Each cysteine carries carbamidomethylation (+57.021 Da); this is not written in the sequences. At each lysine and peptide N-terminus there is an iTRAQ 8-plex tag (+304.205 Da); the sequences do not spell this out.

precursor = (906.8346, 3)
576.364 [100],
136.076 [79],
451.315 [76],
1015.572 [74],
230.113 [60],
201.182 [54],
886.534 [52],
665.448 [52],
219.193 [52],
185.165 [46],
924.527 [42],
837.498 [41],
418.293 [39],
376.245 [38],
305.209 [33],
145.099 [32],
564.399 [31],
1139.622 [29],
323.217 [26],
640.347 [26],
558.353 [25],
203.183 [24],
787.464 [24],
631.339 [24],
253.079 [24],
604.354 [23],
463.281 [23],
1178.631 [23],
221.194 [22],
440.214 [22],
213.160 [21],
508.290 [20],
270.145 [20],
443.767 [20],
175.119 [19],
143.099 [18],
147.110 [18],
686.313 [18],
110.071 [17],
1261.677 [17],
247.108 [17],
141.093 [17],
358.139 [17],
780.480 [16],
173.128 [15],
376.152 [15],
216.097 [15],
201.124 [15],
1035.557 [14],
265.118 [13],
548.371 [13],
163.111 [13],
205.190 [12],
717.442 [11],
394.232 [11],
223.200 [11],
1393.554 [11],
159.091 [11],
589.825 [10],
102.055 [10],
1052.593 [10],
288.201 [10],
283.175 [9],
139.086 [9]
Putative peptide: ASLPGGVEYTVSLSQSGN(deam)TLK with an M+1 precursor
Match confidence: 0.90
Modifications: deamidation on N18 | Molecular formula: C105[13C]14H197N29[15N]2O40 | Calculated monoisotopic mass: 2716.4744 Da | Matched intensity: 52% | Cleavages seen: 15 of 20 | Protein match: Fatty acids binding protein (C7M84_001590, A0A3R7QBE6) | Location: 71-91 | Species: Penaeus vannamei | Precursor neutral mass: 2717.482 Da (M+1 peak)
Identified fragments: 102.055 is imm E | 136.076 is imm Y | 173.128 is int(SL-CO) | 201.124 is int(SL) | 216.097 is int(SQ) | 247.108 is int(YT-H2O) | 265.118 is int(YT) | 376.245 is b1 | 440.214 is int(PGGVE) | 451.315 is y1 | 463.281 is b2 | 548.371 is a3 | 558.353 is b3-H2O | 564.399 is y2 | 576.364 is b3 | 665.448 is y3 | 780.480 is y4 | 787.464 is b6 | 837.498 is y5 | 886.534 is b7 | 924.527 is y6 | 1015.572 is b8 | 1035.557 is y7-NH3 | 1052.593 is y7 | 1139.622 is y8 | 1178.631 is b9 | 1261.677 is b10-H2O

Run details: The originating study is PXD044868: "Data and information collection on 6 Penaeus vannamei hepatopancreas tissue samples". The sample material stems from Penaeus vannamei. Protease used: trypsin. Acquisition instrument: Q Exactive HF.